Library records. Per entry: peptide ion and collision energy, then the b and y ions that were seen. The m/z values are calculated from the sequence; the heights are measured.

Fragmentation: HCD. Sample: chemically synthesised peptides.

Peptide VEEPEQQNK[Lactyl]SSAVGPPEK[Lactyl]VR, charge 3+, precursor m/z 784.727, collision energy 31
(175.119,0.267) y1
(229.118,0.638) b2
(274.187,0.049) y2
(350.703,0.089) y5^2
(358.161,0.303) b3
(399.229,0.637) y6^2
(427.740,0.270) y7^2
(474.303,0.036) y3
(477.274,0.071) y8^2
(577.770,0.227) b9^2
(584.256,0.116) b5
(621.286,0.047) b10^2
(700.320,0.034) b12^2
(700.399,0.493) y5
(712.315,0.131) b6
(778.365,0.088) b14^2
(797.452,0.777) y6
(840.373,0.076) b7
(854.473,1.000) y7
(953.541,0.255) y8
(954.416,0.070) b8
(1024.579,0.024) y9
(1111.611,0.111) y10
(1154.532,0.095) b9
(1198.643,0.035) y11
(1328.596,0.019) b11

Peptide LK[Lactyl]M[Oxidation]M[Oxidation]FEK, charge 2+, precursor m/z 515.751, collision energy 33
(147.113,0.597) y1
(276.155,0.271) y2
(304.643,0.037) b4^2
(314.207,0.608) b2
(423.224,0.230) y3
(459.209,0.321) y6^2
(461.243,0.141) b3
(570.259,0.221) y4
(608.278,0.098) b4
(717.295,1.000) y5
(755.347,0.045) b5
(884.389,0.021) b6
(917.411,0.588) y6

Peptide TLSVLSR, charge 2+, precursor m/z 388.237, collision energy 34
(175.119,1.000) y1
(215.139,0.020) b2
(262.151,0.441) y2
(375.235,0.909) y3
(401.239,0.145) b4
(474.303,0.044) y4

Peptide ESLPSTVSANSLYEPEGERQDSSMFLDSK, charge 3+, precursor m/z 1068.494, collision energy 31
(147.113,0.179) y1
(217.082,0.290) b2
(234.145,0.563) y2
(305.166,0.022) y5^2
(349.172,0.245) y3
(414.202,0.051) y7^2
(427.219,0.130) b4
(462.256,0.177) y4
(514.251,0.165) b5
(515.232,0.100) y9^2
(609.324,0.060) y5
(615.298,0.134) b6
(721.833,0.018) y12^2
(750.343,0.208) y13^2
(814.865,0.032) y14^2
(827.397,0.024) y7
(863.391,0.300) y15^2
(914.429,0.170) y8
(927.912,0.086) y16^2
(986.479,0.045) b10
(1029.456,0.074) y9
(1065.986,0.083) y18^2
(1073.511,0.005) b11
(1088.014,0.022) b20^2
(1109.502,0.174) y19^2
(1157.514,0.066) y10
(1166.524,0.350) y20^2
(1202.042,0.214) y21^2
(1245.558,1.000) y22^2
(1295.092,0.322) y23^2
(1298.079,0.019) b24^2
(1313.615,0.054) y11
(1345.616,0.157) y24^2
(1371.614,0.020) b25^2
(1389.132,0.229) y25^2
(1437.659,0.390) y26^2
(1494.201,0.077) y27^2
(1499.679,0.053) y13
(1575.754,0.005) b15
(1725.775,0.059) y15
(1761.818,0.008) b17

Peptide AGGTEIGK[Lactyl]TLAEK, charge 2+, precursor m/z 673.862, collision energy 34
(129.066,0.058) b2
(147.113,0.103) y1
(186.087,0.062) b3
(276.155,0.113) y2
(287.135,0.067) b4
(347.193,0.152) y3
(416.178,0.058) b5
(460.277,0.100) y4
(466.277,0.011) y8^2
(529.262,0.012) b6
(561.324,0.284) y5
(761.440,0.115) y6
(818.462,1.000) y7
(931.546,0.428) y8
(1060.589,0.159) y9
(1161.636,0.018) y10
(1218.658,0.017) y11
(1275.679,0.013) y12

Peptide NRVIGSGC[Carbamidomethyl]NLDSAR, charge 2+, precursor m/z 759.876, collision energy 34
(175.119,0.370) y1
(246.156,0.044) y2
(271.151,0.182) b2
(333.188,1.000) y3
(370.220,0.059) b3
(448.215,0.063) y4
(483.304,0.137) b4
(540.325,0.053) b5
(561.299,0.029) y5
(593.785,0.018) b11^2
(627.357,0.049) b6
(675.342,0.043) y6
(684.379,0.045) b7
(702.854,0.031) y13^2
(835.373,0.030) y7
(844.409,0.119) b8
(892.394,0.098) y8
(958.452,0.112) b9
(979.426,0.084) y9
(1036.448,0.491) y10
(1071.536,0.080) b10
(1149.532,0.336) y11
(1186.563,0.749) b11
(1248.600,0.282) y12
(1273.595,0.060) b12
(1344.632,0.067) b13

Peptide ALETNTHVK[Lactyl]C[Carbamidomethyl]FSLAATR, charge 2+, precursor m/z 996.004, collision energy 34
(175.119,0.896) y1
(185.128,0.837) b2
(276.167,0.316) y2
(314.171,0.363) b3
(347.204,0.452) y3
(415.219,0.135) b4
(418.241,0.659) y4
(529.262,0.137) b5
(531.325,0.259) y5
(618.357,0.709) y6
(630.309,0.322) b6
(765.425,0.573) y7
(767.368,1.000) b7
(866.437,0.683) b8
(925.456,0.172) y8
(1066.553,0.409) b9

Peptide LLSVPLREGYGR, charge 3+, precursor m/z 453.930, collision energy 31
(175.119,0.091) y1
(227.175,0.107) b2
(291.138,0.003) y5^2
(314.207,0.026) b3
(369.188,0.005) y6^2
(413.276,0.001) b4
(452.225,0.008) y4
(474.257,0.221) y8^2
(510.329,0.001) b5
(523.791,0.050) y9^2
(567.307,1.000) y10^2
(581.268,0.015) y5
(593.335,0.005) b11^2
(623.849,0.188) y11^2
(947.506,0.002) y8

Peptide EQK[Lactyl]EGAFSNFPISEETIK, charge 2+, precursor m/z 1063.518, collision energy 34
(147.113,0.125) y1
(258.108,0.155) b2
(260.197,0.067) y2
(361.245,0.122) y3
(458.225,0.385) b3
(490.287,0.133) y4
(587.267,0.036) b4
(619.330,0.109) y5
(706.359,0.470) y12^2
(706.362,0.470) y6
(715.326,0.034) b6
(770.388,0.040) y14^2
(819.446,0.046) y7
(916.499,1.000) y8
(1063.567,0.585) y9
(1177.610,0.151) y10
(1210.537,0.036) b10
(1264.642,0.422) y11
(1411.710,0.267) y12
(1482.747,0.037) y13
(1539.769,0.214) y14
(1668.812,0.108) y15

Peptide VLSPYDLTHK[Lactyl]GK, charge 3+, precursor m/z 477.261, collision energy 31
(147.113,0.226) y1
(204.134,0.120) y2
(213.160,0.477) b2
(271.158,0.114) y4^2
(300.192,0.077) b3
(321.682,0.026) y5^2
(378.224,0.056) y6^2
(397.245,0.005) b4
(404.250,0.205) y3
(435.738,0.015) y7^2
(517.269,0.235) y8^2
(541.309,0.189) y4
(565.796,1.000) y9^2
(609.312,0.699) y10^2
(642.357,0.282) y5
(755.441,0.156) y6
(870.468,0.275) y7
(1033.531,0.223) y8
(1130.584,0.083) y9
(1217.616,0.006) y10

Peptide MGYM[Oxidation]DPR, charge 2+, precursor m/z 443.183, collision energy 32
(175.119,0.125) y1
(189.069,0.066) b2
(272.172,1.000) y2
(349.152,0.005) y5^2
(352.133,0.052) b3
(377.663,0.001) y6^2
(387.199,0.016) y3
(499.168,0.010) b4
(534.234,0.035) y4
(614.195,0.043) b5
(697.297,0.021) y5
(754.319,0.068) y6

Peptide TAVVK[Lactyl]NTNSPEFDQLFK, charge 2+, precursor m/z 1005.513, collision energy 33
(147.113,0.243) y1
(173.092,0.849) b2
(272.160,1.000) b3
(294.181,0.181) y2
(371.229,0.201) b4
(407.265,0.068) y3
(535.324,0.206) y4
(571.345,0.053) b5
(650.351,0.182) y5
(797.419,0.158) y6
(1023.515,0.626) y8
(1110.547,0.232) y9
(1224.589,0.194) y10
(1325.637,0.203) y11
(1439.680,0.289) y12
(1639.796,0.130) y13

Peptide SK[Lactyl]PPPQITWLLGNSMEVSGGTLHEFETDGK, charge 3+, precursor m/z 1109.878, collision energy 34
(147.113,0.240) y1
(204.134,0.660) y2
(288.155,0.877) b2
(319.161,0.172) y3
(385.208,0.342) b3
(420.209,0.252) y4
(481.714,0.177) y8^2
(538.256,0.151) y9^2
(549.251,0.234) y5
(645.802,0.134) y12^2
(689.318,0.229) y13^2
(696.320,0.542) y6
(738.852,0.106) y14^2
(825.362,0.479) y7
(962.421,0.704) y8
(1075.505,0.220) y9
(1111.026,0.133) y21^2
(1176.553,0.175) y10
(1233.575,0.219) y11
(1290.596,0.684) y12
(1377.628,1.000) y13
(1423.687,0.135) y26^2
(1472.213,0.130) y27^2
(1476.697,0.381) y14
(1520.740,0.118) y28^2
(1736.780,0.132) y16
(1994.876,0.134) y19